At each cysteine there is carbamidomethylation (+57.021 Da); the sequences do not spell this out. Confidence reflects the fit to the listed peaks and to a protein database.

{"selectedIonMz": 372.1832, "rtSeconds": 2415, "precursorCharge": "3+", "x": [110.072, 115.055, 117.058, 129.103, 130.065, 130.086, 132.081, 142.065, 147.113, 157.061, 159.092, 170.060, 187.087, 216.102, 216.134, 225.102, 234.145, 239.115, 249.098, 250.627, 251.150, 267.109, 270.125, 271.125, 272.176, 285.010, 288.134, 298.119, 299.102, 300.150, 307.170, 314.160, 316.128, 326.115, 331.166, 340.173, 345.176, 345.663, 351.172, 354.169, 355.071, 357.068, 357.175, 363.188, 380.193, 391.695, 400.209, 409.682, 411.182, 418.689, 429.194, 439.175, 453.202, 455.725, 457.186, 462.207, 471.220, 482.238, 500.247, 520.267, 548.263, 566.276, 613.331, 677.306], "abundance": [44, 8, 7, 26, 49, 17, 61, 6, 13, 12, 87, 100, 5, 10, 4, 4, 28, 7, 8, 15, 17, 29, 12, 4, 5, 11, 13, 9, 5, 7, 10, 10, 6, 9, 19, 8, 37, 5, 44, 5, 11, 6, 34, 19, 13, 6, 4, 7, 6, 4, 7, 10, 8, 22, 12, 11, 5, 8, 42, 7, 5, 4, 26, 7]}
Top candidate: WEWLHESK (99%)
PTMs: none
Elemental formula: C53H71N13O14
Error: +3.1 ppm
Share of listed intensity explained: 43%
Backbone bonds with an ion: 6 of 7
Measured neutral mass: 1113.528 Da
Order not shown by the fragments: W1-E2
Labelled peaks:
- 147.113: y1+
- 234.145: y2+
- 363.188: y3+
- 500.247: y4+
- 250.627: y4++
- 613.331: y5+
- 307.170: y5++
- 400.209: y6++
- 316.128: b2+
- 129.103: y1-H2O+
- 130.086: y1-NH3+
- 216.134: y2-H2O+
- 345.176: y3-H2O+
- 482.238: y4-H2O+
- 391.695: y6-NH3++
- 455.725: y7-H2O++
- 298.119: b2-H2O+
- 288.134: a2+
- 380.193: internal-LHE
- 566.276: internal-EWLH
- 110.072: H immonium
- 159.092: W immonium

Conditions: organism=Homo sapiens. The proteins had been digested by trypsin. Fragmentation by HCD.